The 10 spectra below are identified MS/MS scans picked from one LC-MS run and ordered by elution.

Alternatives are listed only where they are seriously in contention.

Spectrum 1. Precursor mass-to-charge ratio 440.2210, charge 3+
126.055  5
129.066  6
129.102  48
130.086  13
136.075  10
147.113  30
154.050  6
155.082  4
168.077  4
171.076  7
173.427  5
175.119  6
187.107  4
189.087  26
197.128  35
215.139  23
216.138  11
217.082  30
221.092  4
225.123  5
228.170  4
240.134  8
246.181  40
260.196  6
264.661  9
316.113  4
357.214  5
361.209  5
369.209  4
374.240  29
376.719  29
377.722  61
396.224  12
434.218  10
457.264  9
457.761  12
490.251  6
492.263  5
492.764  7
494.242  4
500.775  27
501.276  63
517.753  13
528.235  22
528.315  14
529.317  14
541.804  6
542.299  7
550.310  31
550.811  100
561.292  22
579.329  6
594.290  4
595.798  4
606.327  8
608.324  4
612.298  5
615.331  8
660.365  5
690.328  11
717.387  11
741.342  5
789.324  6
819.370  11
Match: QGVSKEEAEDVK
Conf.: very strong, 99%
Fragment assignments: y1-H2O = 129.102, y1-NH3 = 130.086, y1 = 147.113, b2-H2O = 168.077, y2-H2O = 228.170, y2 = 246.181, internal AED = 316.113, y3 = 361.209, p-H2O+++ = 434.218, y4 = 490.251, y9++ = 517.753, b10-H2O++ = 528.235, y5 = 561.292, y11++ = 595.798, b6-NH3 = 612.298, y6 = 690.328, b7-NH3 = 741.342, y7 = 819.370

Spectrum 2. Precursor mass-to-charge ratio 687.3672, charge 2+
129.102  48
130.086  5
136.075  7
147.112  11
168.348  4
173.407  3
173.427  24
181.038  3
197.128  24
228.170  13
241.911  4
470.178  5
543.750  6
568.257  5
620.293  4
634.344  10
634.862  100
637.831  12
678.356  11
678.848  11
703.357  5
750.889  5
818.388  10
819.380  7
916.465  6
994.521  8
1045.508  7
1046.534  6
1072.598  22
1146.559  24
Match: VKTGAVDIEDAQK
Conf.: very strong, 98%
Fragment assignments: y1-H2O = 129.102, y1-NH3 = 130.086, y1 = 147.112, b2 = 228.170, y12++ = 637.831, p-H2O++ = 678.356, p-NH3++ = 678.848, y6 = 703.357, y7 = 818.388, y10 = 1045.508, y11 = 1146.559

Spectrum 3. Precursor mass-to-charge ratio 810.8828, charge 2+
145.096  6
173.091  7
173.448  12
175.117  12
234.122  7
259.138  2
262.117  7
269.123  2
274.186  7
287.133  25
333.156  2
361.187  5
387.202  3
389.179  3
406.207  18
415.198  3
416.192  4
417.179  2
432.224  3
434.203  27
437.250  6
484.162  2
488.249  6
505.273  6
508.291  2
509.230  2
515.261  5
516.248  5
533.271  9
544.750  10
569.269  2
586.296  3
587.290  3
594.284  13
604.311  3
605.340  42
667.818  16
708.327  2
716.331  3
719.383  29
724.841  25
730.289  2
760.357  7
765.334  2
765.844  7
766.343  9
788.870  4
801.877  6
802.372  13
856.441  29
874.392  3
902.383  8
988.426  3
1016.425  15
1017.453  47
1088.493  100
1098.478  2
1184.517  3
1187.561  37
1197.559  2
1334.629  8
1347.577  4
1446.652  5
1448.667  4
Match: TANFVAC[+58.0055]HNPAYVR
Conf.: strong, 90%
Fragment assignments: a2 = 145.096, b2 = 173.091, y1 = 175.117, internal NF-CO = 234.122, a3 = 259.138, internal NF = 262.117, b3-H2O = 269.123, y2 = 274.186, b3 = 287.133, internal ANF = 333.156, internal NFV = 361.187, a4 = 406.207, b4-H2O = 416.192, b4-NH3 = 417.179, internal ANFV = 432.224, b4 = 434.203, y3 = 437.250, internal AC[+58.0055]HN = 484.162, a5 = 505.273, y4 = 508.291, y8++ = 509.230, b5-H2O = 515.261, b5-NH3 = 516.248, b5 = 533.271, y9++ = 544.750, b6-H2O = 586.296, y10++ = 594.284, b6 = 604.311, y5 = 605.340, y11++ = 667.818, y12-NH3++ = 716.331, y6 = 719.383, y12++ = 724.841, y13++ = 760.357, p-H2O++ = 801.877, p-NH3++ = 802.372, y7 = 856.441, a8 = 874.392, b8 = 902.383, a9 = 988.426, b9 = 1016.425, y8 = 1017.453, y9 = 1088.493, b11 = 1184.517, y10 = 1187.561, y11 = 1334.629, b12 = 1347.577, b13 = 1446.652, y12 = 1448.667

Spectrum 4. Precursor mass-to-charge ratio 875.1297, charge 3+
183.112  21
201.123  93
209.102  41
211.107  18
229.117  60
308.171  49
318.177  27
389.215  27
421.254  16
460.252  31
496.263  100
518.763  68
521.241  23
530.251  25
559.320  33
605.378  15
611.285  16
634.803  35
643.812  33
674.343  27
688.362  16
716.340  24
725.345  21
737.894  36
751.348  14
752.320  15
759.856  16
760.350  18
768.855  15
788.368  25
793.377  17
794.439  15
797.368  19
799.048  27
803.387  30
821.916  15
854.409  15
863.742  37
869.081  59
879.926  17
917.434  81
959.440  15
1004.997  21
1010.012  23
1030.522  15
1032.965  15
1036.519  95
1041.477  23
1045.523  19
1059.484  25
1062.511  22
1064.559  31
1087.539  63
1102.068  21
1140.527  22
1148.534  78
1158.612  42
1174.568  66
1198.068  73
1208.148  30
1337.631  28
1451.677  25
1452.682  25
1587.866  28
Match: AHVILAGARPIDC[+58.0055]VIPEAKDPSHR
Conf.: strong, 90%
Fragment assignments: b2 = 209.102, b3 = 308.171, b4 = 421.254, y4 = 496.263, y9++ = 518.763, b6 = 605.378, y5 = 611.285, b13++ = 688.362, b14++ = 737.894, b15++ = 794.439, y18++ = 1010.012, y9 = 1036.519, y19++ = 1045.523, b20++ = 1064.559, y20++ = 1102.068, y21++ = 1158.612, y22++ = 1208.148, b15 = 1587.866
Probable co-eluting peptide: EVVGDDHIGHINYSGLNEDVAAGNK, charge 3, m/z 875.08; its peaks: b2 = 229.117, y3 = 318.177, y4 = 389.215, y5 = 460.252, y6 = 559.320, y7 = 674.343, b7 = 752.320, y8 = 803.387, y9 = 917.434, y10 = 1030.522, b10 = 1059.484, y11 = 1087.539, y12 = 1174.568, y13 = 1337.631, y14 = 1451.677

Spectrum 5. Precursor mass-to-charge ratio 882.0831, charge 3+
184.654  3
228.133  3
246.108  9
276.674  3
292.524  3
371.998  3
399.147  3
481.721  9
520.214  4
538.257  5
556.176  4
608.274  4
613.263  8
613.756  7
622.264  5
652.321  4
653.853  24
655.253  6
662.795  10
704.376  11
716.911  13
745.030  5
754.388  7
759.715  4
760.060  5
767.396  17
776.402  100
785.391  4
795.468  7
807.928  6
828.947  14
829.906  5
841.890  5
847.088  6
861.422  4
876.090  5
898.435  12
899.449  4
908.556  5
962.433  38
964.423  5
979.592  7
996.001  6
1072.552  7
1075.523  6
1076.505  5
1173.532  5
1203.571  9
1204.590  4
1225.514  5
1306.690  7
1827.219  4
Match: C[+58.0055]AADHVAETTVSVVQLPNDEM[+15.9949]KGR
Conf.: strong, 90%
Fragment assignments: y8++ = 481.721, b10-H2O++ = 520.214, y9++ = 538.257, b5 = 556.176, b12-H2O++ = 613.263, b12++ = 622.264, b6 = 655.253, b13-H2O++ = 662.795, y14-H2O++ = 785.391, b16++ = 841.890, p-H2O+++ = 876.090, y8-CH4SO = 898.435, y8 = 962.433, y9 = 1075.523, y10 = 1203.571, b12-H2O = 1225.514

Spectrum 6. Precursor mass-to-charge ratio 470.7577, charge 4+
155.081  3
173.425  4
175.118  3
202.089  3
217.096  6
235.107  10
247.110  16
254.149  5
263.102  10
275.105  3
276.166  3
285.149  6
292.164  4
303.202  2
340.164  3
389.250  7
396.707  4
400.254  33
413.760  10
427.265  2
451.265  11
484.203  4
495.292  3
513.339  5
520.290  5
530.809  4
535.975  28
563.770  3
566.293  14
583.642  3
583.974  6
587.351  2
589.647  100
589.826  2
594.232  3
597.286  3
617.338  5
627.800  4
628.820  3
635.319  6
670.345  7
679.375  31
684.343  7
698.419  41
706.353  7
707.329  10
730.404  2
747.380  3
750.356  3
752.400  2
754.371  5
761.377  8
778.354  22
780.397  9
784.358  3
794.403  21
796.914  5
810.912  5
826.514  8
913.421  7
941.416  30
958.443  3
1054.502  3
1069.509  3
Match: IC[+58.0055]FRELAYKGQIPGVK
Conf.: strong, 90%
Fragment assignments: internal PG = 155.081, internal AY = 235.107, a2 = 247.110, internal PGV = 254.149, b2 = 275.105, internal YK = 292.164, y3 = 303.202, y4 = 400.254, y8++ = 413.760, internal KGQI = 427.265, y9++ = 495.292, y5 = 513.339, y10++ = 530.809, y14+++ = 535.975, y11++ = 587.351, y15+++ = 589.647, internal C[+58.0055]FRE = 594.232, b11++ = 684.343, y7 = 698.419, y8 = 826.514, b8 = 1054.502

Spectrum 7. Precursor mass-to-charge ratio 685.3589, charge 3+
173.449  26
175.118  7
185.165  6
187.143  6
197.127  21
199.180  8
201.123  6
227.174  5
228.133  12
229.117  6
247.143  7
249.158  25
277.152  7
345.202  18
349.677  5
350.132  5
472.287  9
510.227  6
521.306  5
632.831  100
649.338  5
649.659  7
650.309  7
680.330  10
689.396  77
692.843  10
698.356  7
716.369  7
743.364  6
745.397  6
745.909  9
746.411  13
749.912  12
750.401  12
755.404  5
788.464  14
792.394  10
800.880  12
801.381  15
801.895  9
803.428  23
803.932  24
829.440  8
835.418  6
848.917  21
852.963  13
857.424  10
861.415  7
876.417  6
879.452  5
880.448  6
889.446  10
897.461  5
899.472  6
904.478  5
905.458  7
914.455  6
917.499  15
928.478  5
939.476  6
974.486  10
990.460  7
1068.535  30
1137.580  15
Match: YLPSGGAGTLGYEVPAAFGVK
Conf.: strong, 90%
Fragment assignments: a2 = 249.158, b2 = 277.152, y7++ = 345.202, internal GYE = 350.132, y5 = 521.306, y7 = 689.396, y8 = 788.464, y19-H2O++ = 880.448, y19++ = 889.446, b10-H2O = 899.472, y9 = 917.499, b11 = 974.486

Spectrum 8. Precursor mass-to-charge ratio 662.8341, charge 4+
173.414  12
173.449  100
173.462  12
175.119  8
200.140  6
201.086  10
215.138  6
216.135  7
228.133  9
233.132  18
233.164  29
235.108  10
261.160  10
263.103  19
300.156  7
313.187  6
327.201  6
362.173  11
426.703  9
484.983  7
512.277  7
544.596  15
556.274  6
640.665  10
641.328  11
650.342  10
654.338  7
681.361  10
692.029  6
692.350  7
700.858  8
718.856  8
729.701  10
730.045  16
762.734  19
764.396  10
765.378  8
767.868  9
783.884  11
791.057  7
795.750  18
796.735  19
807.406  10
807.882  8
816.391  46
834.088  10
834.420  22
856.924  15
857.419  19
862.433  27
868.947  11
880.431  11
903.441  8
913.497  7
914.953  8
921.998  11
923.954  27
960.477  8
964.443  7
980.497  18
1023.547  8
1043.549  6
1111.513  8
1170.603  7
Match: FLPDKEIFEETEFDYDTLKIR
Conf.: strong, 90%
Fragment assignments: y1 = 175.119, y3-NH3++ = 200.140, a2 = 233.164, b2 = 261.160, y8++ = 512.277, y10-H2O++ = 641.328, y11-NH3++ = 692.350, y11++ = 700.858, y12++ = 765.378, y19+++ = 796.735, y20+++ = 834.420, y14++ = 903.441, y8 = 1023.547, y9 = 1170.603

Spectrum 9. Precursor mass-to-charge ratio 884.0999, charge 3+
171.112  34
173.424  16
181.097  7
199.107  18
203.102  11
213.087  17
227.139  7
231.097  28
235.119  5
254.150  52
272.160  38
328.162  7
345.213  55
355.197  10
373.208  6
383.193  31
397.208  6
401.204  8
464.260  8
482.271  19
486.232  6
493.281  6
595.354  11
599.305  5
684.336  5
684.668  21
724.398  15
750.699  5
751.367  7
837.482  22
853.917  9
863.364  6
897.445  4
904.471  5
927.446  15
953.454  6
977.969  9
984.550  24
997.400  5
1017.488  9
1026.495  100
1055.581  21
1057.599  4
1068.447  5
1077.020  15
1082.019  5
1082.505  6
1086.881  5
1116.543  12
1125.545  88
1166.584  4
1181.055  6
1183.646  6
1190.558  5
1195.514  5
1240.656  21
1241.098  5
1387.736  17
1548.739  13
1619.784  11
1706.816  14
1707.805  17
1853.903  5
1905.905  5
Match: GITEPTPTFSAC[+58.0055]FGQAFLELHPTK
Conf.: strong, 90%
Fragment assignments: b2 = 171.112, internal PT-H2O = 181.097, internal PT = 199.107, internal TE-CO = 203.102, internal TE-H2O = 213.087, internal TE = 231.097, internal HP = 235.119, b3-H2O = 254.150, b3 = 272.160, y3 = 345.213, a4 = 373.208, b4-H2O = 383.193, internal PTPT = 397.208, b4 = 401.204, y4-H2O = 464.260, y4 = 482.271, y5 = 595.354, b6 = 599.305, y6 = 724.398, y7 = 837.482, y15++ = 853.917, y16++ = 927.446, y17++ = 977.969, y8 = 984.550, y18-H2O++ = 1017.488, y18++ = 1026.495, y9 = 1055.581, y19++ = 1077.020, y20-H2O++ = 1116.543, y20++ = 1125.545, y21-H2O++ = 1181.055, y10 = 1183.646, y11 = 1240.656, y12 = 1387.736, y13 = 1548.739, y14 = 1619.784, y15 = 1706.816, y15 13C = 1707.805

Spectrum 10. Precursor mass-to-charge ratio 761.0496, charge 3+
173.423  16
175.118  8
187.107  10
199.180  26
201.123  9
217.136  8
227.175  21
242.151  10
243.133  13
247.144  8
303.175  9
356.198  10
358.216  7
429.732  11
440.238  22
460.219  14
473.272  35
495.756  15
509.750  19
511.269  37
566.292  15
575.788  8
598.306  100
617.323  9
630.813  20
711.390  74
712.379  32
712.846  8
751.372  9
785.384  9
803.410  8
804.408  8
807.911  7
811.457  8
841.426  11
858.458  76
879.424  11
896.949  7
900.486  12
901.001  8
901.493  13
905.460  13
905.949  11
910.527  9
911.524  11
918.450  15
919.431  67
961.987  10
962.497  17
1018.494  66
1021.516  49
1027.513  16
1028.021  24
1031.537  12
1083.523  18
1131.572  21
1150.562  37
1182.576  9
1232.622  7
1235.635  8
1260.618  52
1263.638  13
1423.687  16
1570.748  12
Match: SNFREGLDVLEYFISAHGAR
Conf.: very strong, 99%
Fragment assignments: y1 = 175.118, internal IS = 201.123, internal LE = 243.133, y3 = 303.175, y7++ = 356.198, y8++ = 429.732, y4 = 440.238, b8++ = 460.219, b9++ = 509.750, y5 = 511.269, b10++ = 566.292, y10++ = 575.788, y6 = 598.306, b11++ = 630.813, y7 = 711.390, b7 = 804.408, y8-NH3 = 841.426, y8 = 858.458, b8 = 919.431, b9 = 1018.494, y9 = 1021.516, y18-H2O++ = 1031.537, b10 = 1131.572, y10 = 1150.562, a11 = 1232.622, b11 = 1260.618, y11 = 1263.638, b12 = 1423.687, b13 = 1570.748

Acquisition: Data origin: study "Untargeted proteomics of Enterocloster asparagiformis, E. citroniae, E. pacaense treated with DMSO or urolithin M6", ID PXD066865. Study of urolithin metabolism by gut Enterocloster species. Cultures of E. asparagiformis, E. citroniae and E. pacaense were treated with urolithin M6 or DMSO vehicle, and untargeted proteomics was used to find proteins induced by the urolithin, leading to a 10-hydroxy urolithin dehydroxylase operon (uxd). Peptides were generated by digestion with trypsin. Acquisition was done on Orbitrap Fusion.